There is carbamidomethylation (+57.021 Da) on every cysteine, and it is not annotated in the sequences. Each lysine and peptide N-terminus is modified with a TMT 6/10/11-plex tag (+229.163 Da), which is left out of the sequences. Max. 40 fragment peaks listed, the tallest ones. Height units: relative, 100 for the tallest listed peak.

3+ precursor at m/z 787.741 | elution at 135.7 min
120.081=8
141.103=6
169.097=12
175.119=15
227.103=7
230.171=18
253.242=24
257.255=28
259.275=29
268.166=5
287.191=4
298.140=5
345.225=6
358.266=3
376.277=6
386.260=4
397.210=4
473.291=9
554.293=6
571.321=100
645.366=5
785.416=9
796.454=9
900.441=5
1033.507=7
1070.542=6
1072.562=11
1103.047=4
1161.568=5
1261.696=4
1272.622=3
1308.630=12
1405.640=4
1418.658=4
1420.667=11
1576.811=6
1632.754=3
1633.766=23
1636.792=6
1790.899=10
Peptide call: GVSPSRFEMAAVDVDPEAVR [99%]
Modifications: only the fixed ones; Backbone bonds with an ion: 10 of 19; Source protein: Rootletin (MGAL_10B030738, A0A8B6DTX0); Protein positions: 1549-1568; Neutral mass: 2360.201 Da; Order not shown by the fragments: P4-E8, M9-A10, A11-V12, V14-D15, P16-E17, A18-V19
Annotation:
ion	m/z
y5	571.321
cleaved tag	230.171
y1	175.119
b8-NH3	1072.562
b15	1790.899
b3	473.291
y7	785.416
b6-NH3	796.454
imm(F)	120.081
internal PE	227.103
y5-NH3	554.293
b13	1576.811
y3	345.225
y10	1070.542
y8	900.441
internal PEA	298.140
b1	287.191
internal PEAV	397.210
b2	386.260
y12	1272.622
a2	358.266

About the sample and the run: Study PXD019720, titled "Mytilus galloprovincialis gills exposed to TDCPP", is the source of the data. The analysed material came from Mytilus galloprovincialis. Conditions of this sample: run type: fraction series; material: gills; mixed conditions: control, solvent control (acetone) and TDCPP 10 µg/L at 7 and 28 days; extract: high pH reversed-phase peptide fraction; fraction: fraction 4. Cleaved with trypsin. Instrument: LTQ Orbitrap Elite.